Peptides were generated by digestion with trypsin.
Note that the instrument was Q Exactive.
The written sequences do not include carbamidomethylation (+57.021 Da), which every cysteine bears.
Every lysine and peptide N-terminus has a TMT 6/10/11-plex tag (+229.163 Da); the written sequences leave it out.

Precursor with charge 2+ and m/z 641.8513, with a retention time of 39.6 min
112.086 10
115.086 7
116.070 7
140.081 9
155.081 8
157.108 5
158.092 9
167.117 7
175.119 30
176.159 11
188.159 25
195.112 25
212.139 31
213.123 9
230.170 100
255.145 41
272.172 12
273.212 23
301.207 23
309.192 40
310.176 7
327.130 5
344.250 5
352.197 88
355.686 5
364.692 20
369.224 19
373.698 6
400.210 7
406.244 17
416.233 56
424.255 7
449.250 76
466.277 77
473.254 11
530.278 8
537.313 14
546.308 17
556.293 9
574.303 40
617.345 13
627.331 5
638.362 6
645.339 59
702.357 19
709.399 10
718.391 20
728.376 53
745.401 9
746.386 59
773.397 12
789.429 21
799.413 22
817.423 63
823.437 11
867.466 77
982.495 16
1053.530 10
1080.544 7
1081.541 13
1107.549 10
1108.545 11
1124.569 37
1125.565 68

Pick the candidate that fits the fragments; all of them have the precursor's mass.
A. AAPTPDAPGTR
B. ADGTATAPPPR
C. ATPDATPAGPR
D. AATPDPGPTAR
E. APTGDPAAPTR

ADGTATAPPPR, candidate B. b and y ions matched to peaks: 3 for A, 16 for B, 4 for C, 3 for D and 3 for E.

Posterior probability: 99%
Explained peaks: 112.086 = imm R-NH3, 157.108 = y1-H2O, 158.092 = y1-NH3, 167.117 = internal PP-CO, 175.119 = y1, 195.112 = internal PP, 230.170 = cleaved tag, 255.145 = y2-NH3, 272.172 = y2, 273.212 = a1, 301.207 = b1, 352.197 = y3-NH3, 369.224 = y3, 416.233 = b2, 449.250 = y4-NH3, 466.277 = y4, 473.254 = b3, 537.313 = y5, 546.308 = a4, 556.293 = b4-H2O, 574.303 = b4, 617.345 = a5, 627.331 = b5-H2O, 638.362 = y6, 645.339 = b5, 709.399 = y7, 718.391 = a6, 728.376 = b6-H2O, 746.386 = b6, 789.429 = a7, 799.413 = b7-H2O, 817.423 = b7, 867.466 = y9, 982.495 = y10